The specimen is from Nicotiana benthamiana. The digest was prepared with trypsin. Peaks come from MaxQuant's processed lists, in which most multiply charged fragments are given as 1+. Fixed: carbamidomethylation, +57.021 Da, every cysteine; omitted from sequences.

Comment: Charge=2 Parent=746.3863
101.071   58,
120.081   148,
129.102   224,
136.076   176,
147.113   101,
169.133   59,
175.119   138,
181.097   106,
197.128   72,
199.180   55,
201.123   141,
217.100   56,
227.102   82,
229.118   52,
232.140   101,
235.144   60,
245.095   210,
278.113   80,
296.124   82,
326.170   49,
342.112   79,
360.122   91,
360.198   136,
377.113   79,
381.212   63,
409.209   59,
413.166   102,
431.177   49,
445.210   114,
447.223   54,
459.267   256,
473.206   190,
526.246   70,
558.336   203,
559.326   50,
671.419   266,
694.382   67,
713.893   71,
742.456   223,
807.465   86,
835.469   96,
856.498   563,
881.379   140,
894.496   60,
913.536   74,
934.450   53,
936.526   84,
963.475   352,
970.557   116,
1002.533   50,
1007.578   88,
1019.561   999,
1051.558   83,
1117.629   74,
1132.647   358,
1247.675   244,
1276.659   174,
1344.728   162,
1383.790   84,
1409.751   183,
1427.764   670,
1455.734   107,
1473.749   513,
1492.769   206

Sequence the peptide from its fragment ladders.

The precursor, m/z 746.3863 with charge state 2+, has neutral mass 1490.758 Da.

Beginning at water plus a proton (19.018), read the y ions from the C-terminus:
y1 175.119: +156.101 = R
y2 232.140: +57.021 = G
y3 360.198: +128.058 = Q
y4 459.267: +99.069 = V
y5 558.336: +99.069 = V
y6 671.419: +113.083 = L/I
y7 742.456: +71.037 = A
y8 856.498: +114.042 = N
y9 1019.561: +163.063 = Y
y10 1132.647: +113.086 = L/I
y11 1247.675: +115.028 = possibly D
y12 1344.728: +97.053 = P
Last y ion to whole peptide (MH+): 147.04 = M(+15.99)

In the b series, reading runs from the N-terminus and begins at a proton (1.007):
b2 245.095: +244.088 = a gap consistent with D + E, or M(+15.99) + P
b3 360.122: +115.027 = possibly D
b4 473.206: +113.084 = L/I

That gives M[Oxidation]P<gap 115.027>LYNALVVQGR; these steps do not settle the rest. I and L are not distinguished.

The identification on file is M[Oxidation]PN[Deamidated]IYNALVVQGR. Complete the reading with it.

115.027 = N[Deamidated] (calculated 115.027)
Whole peptide: calculated 1490.755 Da, measured 1490.758.

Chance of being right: 99%
Fragment assignments: y9 at 1019.561, y8 at 856.498, y10 at 1132.647, y6 at 671.419, y4 at 459.267, y11 at 1247.675, y7 at 742.456, b2 at 245.095, y5 at 558.336, b4 at 473.206, immonium Y at 136.076, y12 at 1344.728, N[Deamidated]I-CO internal at 201.123, y1 at 175.119, y3 at 360.198, a4 at 445.210, b2-CH4SO at 181.097, y2 at 232.140, b3 at 360.122, b3-CH4SO at 296.124, YN internal at 278.113, b3-H2O at 342.112, b4-CH4SO at 409.209, immonium Q at 101.071, a2 at 217.100, N[Deamidated]I internal at 229.118, y9-NH3 at 1002.533, PN[Deamidated]I internal at 326.170